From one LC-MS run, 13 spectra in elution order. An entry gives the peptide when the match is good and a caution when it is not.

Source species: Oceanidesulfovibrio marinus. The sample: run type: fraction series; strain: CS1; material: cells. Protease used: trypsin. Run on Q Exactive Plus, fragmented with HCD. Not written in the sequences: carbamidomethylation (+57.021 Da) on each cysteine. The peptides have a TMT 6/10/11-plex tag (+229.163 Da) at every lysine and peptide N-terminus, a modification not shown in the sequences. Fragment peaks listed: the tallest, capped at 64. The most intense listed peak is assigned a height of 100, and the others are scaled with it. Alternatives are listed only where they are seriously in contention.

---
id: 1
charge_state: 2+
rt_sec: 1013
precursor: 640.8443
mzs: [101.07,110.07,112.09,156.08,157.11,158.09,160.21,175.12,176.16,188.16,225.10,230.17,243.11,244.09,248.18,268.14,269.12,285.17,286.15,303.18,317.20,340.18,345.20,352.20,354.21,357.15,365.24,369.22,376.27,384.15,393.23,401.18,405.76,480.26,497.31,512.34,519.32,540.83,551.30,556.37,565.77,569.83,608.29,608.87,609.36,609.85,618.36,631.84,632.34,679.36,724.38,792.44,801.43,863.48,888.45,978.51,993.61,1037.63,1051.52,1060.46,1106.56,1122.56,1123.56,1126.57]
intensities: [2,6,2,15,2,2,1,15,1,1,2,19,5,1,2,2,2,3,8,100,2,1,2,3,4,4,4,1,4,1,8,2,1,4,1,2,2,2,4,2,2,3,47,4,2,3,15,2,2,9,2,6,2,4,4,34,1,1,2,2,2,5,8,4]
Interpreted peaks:
ion	m/z
y1 +R	175.12
y2 +Q	303.18
y7	801.43
y8 +S	888.45
b1 +Y	393.23
b2 +S	480.26
b3 +A	551.30
b4 +Q	679.36
b5 +L	792.44
b6 +A	863.48
b7 +D	978.51
b8 +Q	1106.56
y1-18	157.11
y1-17	158.09
y2-18	285.17
y2-17	286.15
y3-17	401.18
a1	365.24
int DQ	244.09
Q immonium	101.07
R-17 immonium	112.09
intact tag	230.17
Putative peptide: YSAQLADQR
Confidence: very strong
Mods: only the fixed ones; Calculated mass: 1279.6724 Da; Precursor mass error: +1.3 ppm; Cleavages seen: 8 of 8

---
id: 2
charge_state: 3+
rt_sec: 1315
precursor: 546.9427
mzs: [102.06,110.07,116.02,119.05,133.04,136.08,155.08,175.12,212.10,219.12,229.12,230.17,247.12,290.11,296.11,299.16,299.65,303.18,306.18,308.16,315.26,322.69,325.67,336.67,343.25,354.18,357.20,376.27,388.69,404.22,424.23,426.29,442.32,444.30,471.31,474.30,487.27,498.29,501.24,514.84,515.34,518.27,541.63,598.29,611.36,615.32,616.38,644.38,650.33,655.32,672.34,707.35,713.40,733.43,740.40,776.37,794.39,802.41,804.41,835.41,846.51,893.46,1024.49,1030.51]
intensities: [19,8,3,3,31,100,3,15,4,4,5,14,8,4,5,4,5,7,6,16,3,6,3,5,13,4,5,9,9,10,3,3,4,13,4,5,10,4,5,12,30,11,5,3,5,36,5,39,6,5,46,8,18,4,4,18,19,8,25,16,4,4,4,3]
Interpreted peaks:
ion	m/z
y1 +R	175.12
y3 +GA	303.18
y4 +T	404.22
y5 +N	518.27
y6 +P	615.32
y6(2+)	308.16
y7 +G	672.34
y7(2+)	336.67
y8 +Y	835.41
b1 +I	343.25
b2 +T	444.30
b3 +A	515.34
b4 +E	644.38
b5 +C	804.41
b7 +YG	1024.49
y5-17	501.24
y6-17	598.29
y6-18(2+)	299.16
y6-17(2+)	299.65
y7-17	655.32
b2-18	426.29
a1	315.26
int GP	155.08
int PN	212.10
E immonium	102.06
C(cam) immonium	133.04
Y immonium	136.08
intact tag	230.17
Putative peptide: ITAECYGPNTGAR
Confidence: very strong
Mods: only the fixed ones; Calculated mass: 1637.8034 Da; Precursor mass error: +1.7 ppm; Cleavages seen: 11 of 12; Source protein: DUF3536 domain-containing protein (DQK91_14060, A0A6P1ZH06); Location: 40-52; Protein's organism: Oceanidesulfovibrio marinus

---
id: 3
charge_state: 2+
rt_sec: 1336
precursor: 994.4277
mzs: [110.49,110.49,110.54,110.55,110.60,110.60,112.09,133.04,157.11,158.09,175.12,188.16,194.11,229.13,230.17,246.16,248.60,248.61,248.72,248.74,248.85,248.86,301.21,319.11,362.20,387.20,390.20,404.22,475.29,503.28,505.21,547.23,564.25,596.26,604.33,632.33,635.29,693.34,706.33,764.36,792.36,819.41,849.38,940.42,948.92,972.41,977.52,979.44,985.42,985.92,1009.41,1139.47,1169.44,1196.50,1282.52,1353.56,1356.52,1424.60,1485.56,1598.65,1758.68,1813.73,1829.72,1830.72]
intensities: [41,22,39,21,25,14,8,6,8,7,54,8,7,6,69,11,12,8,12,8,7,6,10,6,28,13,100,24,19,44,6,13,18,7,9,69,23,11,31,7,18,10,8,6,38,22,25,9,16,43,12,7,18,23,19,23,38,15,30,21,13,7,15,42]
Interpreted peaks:
ion	m/z
y1 +R	175.12
y2 +A	246.16
y4 +GT	404.22
y5 +C	564.25
y6 +A	635.29
y7 +A	706.33
y8 +I	819.41
y9 +C	979.44
y10 +C	1139.47
y11 +G	1196.50
y12 +C	1356.52
y13 +E	1485.56
y14 +I	1598.65
b1 +C	390.20
b2 +I	503.28
b3 +E	632.33
b4 +C	792.36
b5 +G	849.38
b6 +C	1009.41
b7 +C	1169.44
b8 +I	1282.52
b9 +A	1353.56
b10 +A	1424.60
b14	1813.73
y1-18	157.11
y1-17	158.09
y2-17	229.13
y4-17	387.20
y5-17	547.23
a1	362.20
a2	475.29
a3	604.33
a4	764.36
parent-18(2+)	985.42
parent-17(2+)	985.92
int CGT	319.11
R-17 immonium	112.09
C(cam) immonium	133.04
intact tag	230.17
Putative peptide: CIECGCCIAACGTAR
Confidence: very strong
Mods: only the fixed ones; Calculated mass: 1986.8405 Da; Precursor mass error: +0.2 ppm; Cleavages seen: 13 of 14; Source protein: succinate dehydrogenase (DQK91_21635, A0A6P1ZE78); Location: 151-165; Protein's organism: Oceanidesulfovibrio marinus

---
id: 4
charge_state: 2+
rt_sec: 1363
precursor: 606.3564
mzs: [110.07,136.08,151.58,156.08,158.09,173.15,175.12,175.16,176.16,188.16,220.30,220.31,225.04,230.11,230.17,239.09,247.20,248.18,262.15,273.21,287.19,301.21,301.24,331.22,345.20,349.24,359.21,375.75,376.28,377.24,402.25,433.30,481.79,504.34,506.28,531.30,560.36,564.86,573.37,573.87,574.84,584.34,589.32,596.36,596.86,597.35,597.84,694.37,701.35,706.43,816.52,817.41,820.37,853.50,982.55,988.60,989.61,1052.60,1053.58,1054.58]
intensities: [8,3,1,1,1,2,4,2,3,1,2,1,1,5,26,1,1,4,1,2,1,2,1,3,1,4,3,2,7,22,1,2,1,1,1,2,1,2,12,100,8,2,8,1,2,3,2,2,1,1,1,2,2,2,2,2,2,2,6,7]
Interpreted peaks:
ion	m/z
y1 +K	376.28
y2 +G	433.30
y3 +A	504.34
y5 +TT	706.43
y6 +F	853.50
b1 +E	359.21
b2 +F	506.28
b3-18	589.32
a1	331.22
parent-18(2+)	597.35
parent-17(2+)	597.84
intact tag	230.17
Putative peptide: EFTTAGK
Confidence: strong
Mods: only the fixed ones; Calculated mass: 1210.6963 Da; Precursor mass error: +1.6 ppm; Cleavages seen: 5 of 6; Source protein: (Fe-S)-binding protein (DQK91_17340, A0A6P1ZEM3); Location: 129-135; Protein's organism: Oceanidesulfovibrio marinus

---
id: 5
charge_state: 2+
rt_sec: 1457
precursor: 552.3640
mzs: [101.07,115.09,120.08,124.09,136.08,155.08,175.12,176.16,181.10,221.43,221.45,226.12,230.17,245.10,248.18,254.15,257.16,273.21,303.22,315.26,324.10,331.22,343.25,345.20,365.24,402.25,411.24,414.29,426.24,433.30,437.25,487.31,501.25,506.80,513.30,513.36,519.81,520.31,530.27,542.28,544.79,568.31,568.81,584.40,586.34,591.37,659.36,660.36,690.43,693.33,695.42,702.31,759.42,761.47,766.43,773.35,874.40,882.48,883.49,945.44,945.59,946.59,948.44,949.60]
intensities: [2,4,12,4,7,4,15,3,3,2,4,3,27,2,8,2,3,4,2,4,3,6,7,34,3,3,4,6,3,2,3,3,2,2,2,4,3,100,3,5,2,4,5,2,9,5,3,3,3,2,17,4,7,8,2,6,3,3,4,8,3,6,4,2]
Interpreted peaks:
ion	m/z
y2 +GK	433.30
y4 +AS	591.37
y5 +V	690.43
y6 +A	761.47
b1 +I	343.25
b2 +A	414.29
b3 +V	513.36
b4 +A	584.40
a1	315.26
intact tag	230.17
Putative peptide: IAVASGK
Confidence: strong
Mods: only the fixed ones; Calculated mass: 1102.7116 Da; Precursor mass error: +1.7 ppm; Cleavages seen: 5 of 6

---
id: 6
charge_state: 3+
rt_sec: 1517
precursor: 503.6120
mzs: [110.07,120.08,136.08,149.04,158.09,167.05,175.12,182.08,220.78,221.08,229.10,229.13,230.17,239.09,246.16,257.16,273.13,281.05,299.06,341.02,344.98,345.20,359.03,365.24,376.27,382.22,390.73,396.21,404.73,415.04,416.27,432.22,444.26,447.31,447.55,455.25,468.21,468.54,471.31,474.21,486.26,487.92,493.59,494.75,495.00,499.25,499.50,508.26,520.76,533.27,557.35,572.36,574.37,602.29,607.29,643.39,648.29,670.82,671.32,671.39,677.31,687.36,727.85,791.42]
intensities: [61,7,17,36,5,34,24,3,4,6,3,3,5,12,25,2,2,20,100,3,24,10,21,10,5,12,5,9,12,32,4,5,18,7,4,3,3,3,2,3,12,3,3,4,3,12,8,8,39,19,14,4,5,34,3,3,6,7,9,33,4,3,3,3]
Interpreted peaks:
ion	m/z
y1 +K	376.27
y2 +A	447.31
b3 +AVA	471.31
b4 +T	572.36
intact tag	230.17
Putative peptide: AVATPDMM(+15.99)AK
Confidence: weak
Close rivals: AVATPDM(+15.99)MAK - very weak
Source protein: Large ribosomal subunit protein uL1 (rplA, A0A6P1ZIH1); Location: 113-122; Protein's organism: Oceanidesulfovibrio marinus

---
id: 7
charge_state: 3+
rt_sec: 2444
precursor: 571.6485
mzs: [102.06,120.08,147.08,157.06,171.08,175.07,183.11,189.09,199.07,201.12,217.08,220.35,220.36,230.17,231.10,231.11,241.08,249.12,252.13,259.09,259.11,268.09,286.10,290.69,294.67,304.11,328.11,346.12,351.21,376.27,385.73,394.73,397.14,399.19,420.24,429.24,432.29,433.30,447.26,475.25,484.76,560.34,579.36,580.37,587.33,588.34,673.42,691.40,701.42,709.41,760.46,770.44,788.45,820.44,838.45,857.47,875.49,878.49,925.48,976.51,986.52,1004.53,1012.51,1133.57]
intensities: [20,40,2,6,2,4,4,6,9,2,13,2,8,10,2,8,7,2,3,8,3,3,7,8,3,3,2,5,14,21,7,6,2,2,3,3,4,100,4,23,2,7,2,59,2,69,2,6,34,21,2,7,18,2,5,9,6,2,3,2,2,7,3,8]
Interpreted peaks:
ion	m/z
y1 +K	376.27
y2 +G	433.30
y3 +F	580.37
y3(2+)	290.69
y4 +E	709.41
y5 +E	838.45
y6 +S	925.48
y7 +S	1012.51
b3 +GGM	475.25
b4 +I	588.34
b5 +L	701.42
b6 +S	788.45
b7 +S	875.49
b8 +E	1004.53
b9 +E	1133.57
y4-18	691.40
y5-18	820.44
b6-18	770.44
b7-18	857.47
b8-18	986.52
a3	447.26
a4	560.34
a5	673.42
a6	760.46
int SS-28	147.08
int SS-18	157.06
int SS	175.07
int LS-18	183.11
int SE-28	189.09
int SE-18	199.07
int LS	201.12
int SE	217.08
int EE-28	231.10
int EE-18	241.08
int EE	259.09
int SSE-18	286.10
int SSE	304.11
int SEE-18	328.11
int SEE	346.12
E immonium	102.06
F immonium	120.08
intact tag	230.17
Putative peptide: GGMILSSEEFGK
Confidence: very strong
Mods: only the fixed ones; Calculated mass: 1711.9221 Da; Precursor mass error: +0.9 ppm; Cleavages seen: 9 of 11; Source protein: Serine hydroxymethyltransferase (glyA, A0ABX6NE86); Location: 233-244; Protein's organism: Oceanidesulfovibrio marinus

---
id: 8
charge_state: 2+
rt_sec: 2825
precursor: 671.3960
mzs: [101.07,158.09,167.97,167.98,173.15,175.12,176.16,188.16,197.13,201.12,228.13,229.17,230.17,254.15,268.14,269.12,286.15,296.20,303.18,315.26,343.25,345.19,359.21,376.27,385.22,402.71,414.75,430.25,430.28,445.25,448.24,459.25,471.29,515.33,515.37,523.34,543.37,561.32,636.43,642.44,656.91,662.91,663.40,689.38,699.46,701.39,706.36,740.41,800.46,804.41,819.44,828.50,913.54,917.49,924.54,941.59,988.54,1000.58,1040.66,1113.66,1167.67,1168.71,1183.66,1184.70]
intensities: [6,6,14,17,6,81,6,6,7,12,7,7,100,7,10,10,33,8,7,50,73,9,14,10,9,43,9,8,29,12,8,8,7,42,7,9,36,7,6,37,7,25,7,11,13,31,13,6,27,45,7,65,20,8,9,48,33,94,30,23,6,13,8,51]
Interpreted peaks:
ion	m/z
y1 +K	376.27
y2 +F	523.34
y3 +L	636.43
b1 +E	359.21
b2 +A	430.25
b4 +FE	706.36
b5 +L	819.44
intact tag	230.17
Putative peptide: EAFELFK
Confidence: strong
Mods: only the fixed ones; Calculated mass: 1340.7746 Da; Precursor mass error: +2.1 ppm; Cleavages seen: 5 of 6; Source protein: Phosphate acyltransferase (plsX, A0A6P1ZE44); Location: 214-220; Protein's organism: Oceanidesulfovibrio marinus

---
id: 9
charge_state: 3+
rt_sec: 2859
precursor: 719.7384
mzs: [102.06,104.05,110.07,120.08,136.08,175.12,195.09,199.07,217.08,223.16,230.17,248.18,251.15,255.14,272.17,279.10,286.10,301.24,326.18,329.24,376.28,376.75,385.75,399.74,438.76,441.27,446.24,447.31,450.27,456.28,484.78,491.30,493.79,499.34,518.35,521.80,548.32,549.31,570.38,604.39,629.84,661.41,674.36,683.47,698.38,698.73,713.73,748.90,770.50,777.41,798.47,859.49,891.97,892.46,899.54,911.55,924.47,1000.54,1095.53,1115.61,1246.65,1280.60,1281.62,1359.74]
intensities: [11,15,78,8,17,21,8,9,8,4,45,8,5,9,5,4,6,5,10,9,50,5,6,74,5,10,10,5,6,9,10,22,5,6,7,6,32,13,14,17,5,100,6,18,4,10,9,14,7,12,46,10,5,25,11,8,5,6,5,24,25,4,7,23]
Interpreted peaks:
ion	m/z
y1 +K	376.28
y2 +D	491.30
y3 +L	604.39
y4 +G	661.41
y5 +H	798.47
y5(2+)	399.74
y6 +L	911.55
y6(2+)	456.28
y7(2+) +M	521.80
y9(2+) +SE	629.84
b1 +V	329.24
b3 +GL	499.34
b4 +A	570.38
b5 +L	683.47
b6 +S	770.50
b7 +E	899.54
b9 +SE	1115.61
b10 +M	1246.65
b11 +L	1359.74
b12(2+) +H	748.90
b13(2+) +G	777.41
a1	301.24
parent-18(3+)	713.73
int HG	195.09
int SE-18	199.07
int SE	217.08
int LH-28	223.16
int LH	251.15
E immonium	102.06
M immonium	104.05
H immonium	110.07
intact tag	230.17
Putative peptide: VGLALSESEMLHGLDK
Confidence: very strong
Mods: only the fixed ones; Calculated mass: 2156.1917 Da; Precursor mass error: +0.8 ppm; Cleavages seen: 13 of 15

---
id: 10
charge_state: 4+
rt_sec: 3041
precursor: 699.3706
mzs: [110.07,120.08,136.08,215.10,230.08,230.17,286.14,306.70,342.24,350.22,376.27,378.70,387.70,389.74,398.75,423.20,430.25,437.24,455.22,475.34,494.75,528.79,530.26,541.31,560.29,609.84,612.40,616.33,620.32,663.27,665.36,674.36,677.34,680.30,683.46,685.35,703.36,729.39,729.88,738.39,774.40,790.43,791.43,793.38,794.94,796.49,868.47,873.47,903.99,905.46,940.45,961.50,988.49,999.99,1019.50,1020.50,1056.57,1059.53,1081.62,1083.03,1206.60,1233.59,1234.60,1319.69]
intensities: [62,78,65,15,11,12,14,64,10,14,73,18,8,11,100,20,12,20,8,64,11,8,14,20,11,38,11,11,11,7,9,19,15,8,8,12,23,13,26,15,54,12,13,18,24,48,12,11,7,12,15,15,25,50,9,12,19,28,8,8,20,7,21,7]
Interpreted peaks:
ion	m/z
y1 +K	376.27
y2 +V	475.34
y3 +H	612.40
y3(2+)	306.70
y4(2+) +S	350.22
y5 +P	796.49
y5(2+)	398.75
y8 +GLD	1081.62
y8(2+)	541.31
y9(2+) +H	609.84
y10(2+) +E	674.36
y11(2+) +Q	738.39
y12(2+) +I	794.94
y13(2+) +F	868.47
y14(2+) +A	903.99
y15(2+) +D	961.50
b2 +AE	430.25
b3 +W	616.33
b4 +S	703.36
b5 +A	774.40
b6 +V	873.47
b7 +D	988.49
b8 +A	1059.53
b9 +F	1206.60
b10 +I	1319.69
b16(2+)	999.99
y5-18(2+)	389.74
y10-18(2+)	665.36
y11-18(2+)	729.39
y11-17(2+)	729.88
b4-18	685.35
b18-18(2+)	1083.03
int VD	215.10
int AVD	286.14
int HGLD	423.20
H immonium	110.07
F immonium	120.08
intact tag	230.17
Putative peptide: AEWSAVDAFIQEHGLDPSHVK
Confidence: very strong
Mods: only the fixed ones; Calculated mass: 2793.4492 Da; Precursor mass error: +1.5 ppm; Cleavages seen: 17 of 20

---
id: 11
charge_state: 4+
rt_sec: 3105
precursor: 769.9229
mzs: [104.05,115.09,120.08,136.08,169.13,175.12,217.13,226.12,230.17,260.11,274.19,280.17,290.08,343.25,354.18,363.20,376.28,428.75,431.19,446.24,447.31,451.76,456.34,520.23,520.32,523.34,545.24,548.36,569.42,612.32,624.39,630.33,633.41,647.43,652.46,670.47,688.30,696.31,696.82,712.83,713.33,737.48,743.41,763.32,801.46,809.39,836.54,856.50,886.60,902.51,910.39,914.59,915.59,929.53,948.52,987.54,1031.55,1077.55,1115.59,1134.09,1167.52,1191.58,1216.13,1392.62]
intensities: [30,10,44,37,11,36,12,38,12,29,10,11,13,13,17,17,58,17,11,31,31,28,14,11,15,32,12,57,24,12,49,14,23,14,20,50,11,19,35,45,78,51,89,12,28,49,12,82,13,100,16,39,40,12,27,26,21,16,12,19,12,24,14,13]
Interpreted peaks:
ion	m/z
y1 +K	376.28
y2 +A	447.31
y3 +T	548.36
y4 +V	647.43
b1 +L	343.25
b5	801.46
b6 +F	948.52
b18(2+)	1077.55
b19(2+) +L	1134.09
F immonium	120.08
Y immonium	136.08
intact tag	230.17
Putative peptide: LTVEEFPVTVINDSHGGELYVTAK
Confidence: strong
Mods: only the fixed ones; Calculated mass: 3075.6534 Da; Precursor mass error: +2.9 ppm; Cleavages seen: 9 of 23; Source protein: Fe-S-containing hydro-lyase (DQK91_19505, A0A6P1ZCN0); Location: 155-178; Protein's organism: Oceanidesulfovibrio marinus

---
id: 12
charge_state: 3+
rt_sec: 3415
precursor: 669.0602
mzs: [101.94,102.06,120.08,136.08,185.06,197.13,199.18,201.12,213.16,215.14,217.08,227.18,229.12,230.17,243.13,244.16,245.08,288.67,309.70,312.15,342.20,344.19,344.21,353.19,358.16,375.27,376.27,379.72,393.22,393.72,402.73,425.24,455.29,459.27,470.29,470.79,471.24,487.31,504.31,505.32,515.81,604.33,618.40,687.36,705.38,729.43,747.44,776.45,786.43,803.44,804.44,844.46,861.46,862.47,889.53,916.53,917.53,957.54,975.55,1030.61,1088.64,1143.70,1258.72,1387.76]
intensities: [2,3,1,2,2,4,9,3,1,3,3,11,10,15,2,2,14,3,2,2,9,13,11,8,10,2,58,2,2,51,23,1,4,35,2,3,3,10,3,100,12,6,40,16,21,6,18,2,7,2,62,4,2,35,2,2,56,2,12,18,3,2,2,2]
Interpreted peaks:
ion	m/z
y1 +K	376.27
y2 +E	505.32
y3 +I	618.40
y3(2+)	309.70
y4 +E	747.44
y5 +D	862.47
y6 +L	975.55
y7 +L	1088.64
b1 +N	344.21
b3 +PY	604.33
b4 +T	705.38
b5 +V	804.44
b6 +L	917.53
b7 +L	1030.61
b8 +L	1143.70
b9 +D	1258.72
b10 +E	1387.76
y2-18	487.31
y2-18(2+)	244.16
y4-18	729.43
y5-18	844.46
y6-18	957.54
b4-18	687.36
b5-18	786.43
a5	776.45
a6	889.53
int LL-28	199.18
int TV	201.12
int VL	213.16
int EI-28	215.14
int DE-28	217.08
int LL	227.18
int LD	229.12
int EI	243.13
int DE	245.08
int LLD	342.20
int LDE	358.16
int LLLD	455.29
int LLDE	471.24
E immonium	102.06
Y immonium	136.08
intact tag	230.17
Putative peptide: NPYTVLLLDEIEK
Confidence: very strong
Mods: only the fixed ones; Calculated mass: 2004.1549 Da; Precursor mass error: +1.9 ppm; Cleavages seen: 11 of 12; Source protein: ATP-dependent Clp protease ATP-binding subunit ClpA (clpA, A0A6P1ZJ79); Location: 555-567; Protein's organism: Oceanidesulfovibrio marinus

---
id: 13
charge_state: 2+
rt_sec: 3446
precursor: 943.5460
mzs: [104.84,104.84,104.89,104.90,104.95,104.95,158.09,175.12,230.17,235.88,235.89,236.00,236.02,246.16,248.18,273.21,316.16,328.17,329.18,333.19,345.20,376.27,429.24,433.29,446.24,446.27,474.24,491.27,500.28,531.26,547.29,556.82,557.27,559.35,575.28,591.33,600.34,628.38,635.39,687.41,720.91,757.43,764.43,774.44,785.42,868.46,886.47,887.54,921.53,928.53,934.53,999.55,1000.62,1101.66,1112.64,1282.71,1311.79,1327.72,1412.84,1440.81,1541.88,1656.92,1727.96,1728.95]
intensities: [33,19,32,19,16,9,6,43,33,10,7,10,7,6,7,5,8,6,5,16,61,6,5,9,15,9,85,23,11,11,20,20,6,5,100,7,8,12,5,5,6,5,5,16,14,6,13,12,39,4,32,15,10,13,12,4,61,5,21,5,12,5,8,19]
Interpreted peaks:
ion	m/z
y1 +R	175.12
y2 +A	246.16
y3 +S	333.19
y4 +I	446.27
y5 +I	559.35
y6 +Q	687.41
y7 +S	774.44
y10 +TLL	1101.66
y12 +PL	1311.79
y13 +T	1412.84
y14 +E	1541.88
b1 +D	345.20
b2 +E	474.24
b3 +T	575.28
b5 +PL	785.42
b6 +T	886.47
b7 +L	999.55
b8 +L	1112.64
b10 +SQ	1327.72
b11 +I	1440.81
y1-17	158.09
y3-17	316.16
y4-17	429.24
b3-18	557.27
b6-18	868.46
a2	446.24
a3	547.29
a5	757.43
parent-18(2+)	934.53
int LSQ	329.18
intact tag	230.17
Putative peptide: DETPLTLLSQIISAR
Confidence: very strong
Mods: only the fixed ones; Calculated mass: 1885.0723 Da; Precursor mass error: +2.7 ppm; Cleavages seen: 13 of 14; Source protein: Flagellar brake protein (DQK91_12635, A0A6P1ZF09); Location: 162-176; Protein's organism: Oceanidesulfovibrio marinus
Likely interfering peptide: GELVPDDITIPMVLETLETTGK (3+, m/z 943.86): y1 376.27, y2 433.29, b4 628.38, y4 635.39, y5 764.43, b10 1282.71